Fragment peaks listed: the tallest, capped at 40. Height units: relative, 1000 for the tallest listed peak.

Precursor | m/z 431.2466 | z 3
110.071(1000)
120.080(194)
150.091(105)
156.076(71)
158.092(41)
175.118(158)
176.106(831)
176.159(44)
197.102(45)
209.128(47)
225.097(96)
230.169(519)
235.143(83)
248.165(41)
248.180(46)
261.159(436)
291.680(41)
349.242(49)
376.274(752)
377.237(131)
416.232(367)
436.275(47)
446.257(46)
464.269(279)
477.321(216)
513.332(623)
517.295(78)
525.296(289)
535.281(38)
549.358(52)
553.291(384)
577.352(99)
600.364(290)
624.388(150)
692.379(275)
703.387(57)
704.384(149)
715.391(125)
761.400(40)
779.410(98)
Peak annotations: [(110.071, "H immonium"), (120.080, "F immonium"), (197.102, "internal-SH-CO"), (225.097, "internal-SH"), (230.169, "whole tag"), (291.680, "y3-H2O++"), (349.242, "a1"), (376.274, "y1"), (377.237, "b1"), (436.275, "a2"), (446.257, "b2-H2O"), (464.269, "b2"), (513.332, "y2"), (549.358, "a3"), (577.352, "b3"), (600.364, "y3"), (692.379, "b4"), (715.391, "y4"), (761.400, "b5-H2O"), (779.410, "b5")]
Peptide candidates:
1. [TMT6plex]-FSLDSHK[TMT6plex]	90%
Chemical formula: C53[13C]8H96N12[15N]2O16; Precursor error: -12.2 ppm; Share of listed intensity explained: 57%; From protein: Coronin (NEMVEDRAFT_v1g157985, A7RFP3)

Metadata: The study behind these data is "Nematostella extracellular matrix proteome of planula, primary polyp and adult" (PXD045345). The specimen is from Nematostella vectensis. The sample: material: decellularized mesoglea (extracellular matrix). The protein sample was treated with trypsin for digestion. What were the spectra measured on? Q Exactive.